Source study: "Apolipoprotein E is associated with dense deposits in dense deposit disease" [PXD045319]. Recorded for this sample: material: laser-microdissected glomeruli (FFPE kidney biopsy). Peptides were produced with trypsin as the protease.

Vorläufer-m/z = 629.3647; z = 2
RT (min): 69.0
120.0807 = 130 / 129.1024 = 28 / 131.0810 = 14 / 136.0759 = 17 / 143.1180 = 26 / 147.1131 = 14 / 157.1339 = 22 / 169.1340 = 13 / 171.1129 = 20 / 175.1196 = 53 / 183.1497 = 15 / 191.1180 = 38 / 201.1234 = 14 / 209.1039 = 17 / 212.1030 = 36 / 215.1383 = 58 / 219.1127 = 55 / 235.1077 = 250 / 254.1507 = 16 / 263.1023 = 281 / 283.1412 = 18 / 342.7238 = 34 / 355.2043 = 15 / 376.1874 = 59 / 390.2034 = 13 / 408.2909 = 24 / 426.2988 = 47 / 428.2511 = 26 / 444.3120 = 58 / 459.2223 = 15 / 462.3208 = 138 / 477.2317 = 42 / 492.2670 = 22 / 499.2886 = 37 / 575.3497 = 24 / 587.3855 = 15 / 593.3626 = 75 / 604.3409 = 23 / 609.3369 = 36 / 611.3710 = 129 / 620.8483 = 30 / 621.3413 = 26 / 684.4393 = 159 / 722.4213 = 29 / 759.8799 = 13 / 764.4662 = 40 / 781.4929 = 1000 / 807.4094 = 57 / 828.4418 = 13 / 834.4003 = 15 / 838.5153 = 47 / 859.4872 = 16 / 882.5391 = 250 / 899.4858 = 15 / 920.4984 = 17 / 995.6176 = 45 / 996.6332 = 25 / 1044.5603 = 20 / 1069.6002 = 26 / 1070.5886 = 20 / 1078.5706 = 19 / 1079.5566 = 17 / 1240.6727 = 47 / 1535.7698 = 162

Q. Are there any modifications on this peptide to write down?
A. No modification to report.

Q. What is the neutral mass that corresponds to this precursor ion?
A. Applying (m/z − 1.00728) × 2 yields 1256.715 Da.

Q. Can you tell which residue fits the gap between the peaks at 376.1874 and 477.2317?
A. A difference of 101.0443 is observed; it matches threonine (T), residue mass 101.0477.

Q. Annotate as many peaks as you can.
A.
mz,ion
175.1196,y1
587.3855,y5
684.4393,y6
342.7238,y6 2+
781.4929,y7
882.5391,y8
995.6176,y9
263.1023,b2
376.1874,b3
477.2317,b4
764.4662,y7-NH3
459.2223,b4-H2O
235.1077,a2
620.8483,prec-NH3 2+
201.1234,internal LS
215.1383,internal LT
120.0807,Imm-F

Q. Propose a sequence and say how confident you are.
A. DFLTPPLLSVR, 99%
Looks chimeric with: FALPSPQHILGLPVGQHIYLSAR, charge 4, m/z 629.36; its peaks: b2 219.1127, y5 609.3369, y6 722.4213, y9 1044.5603, y11 1240.6727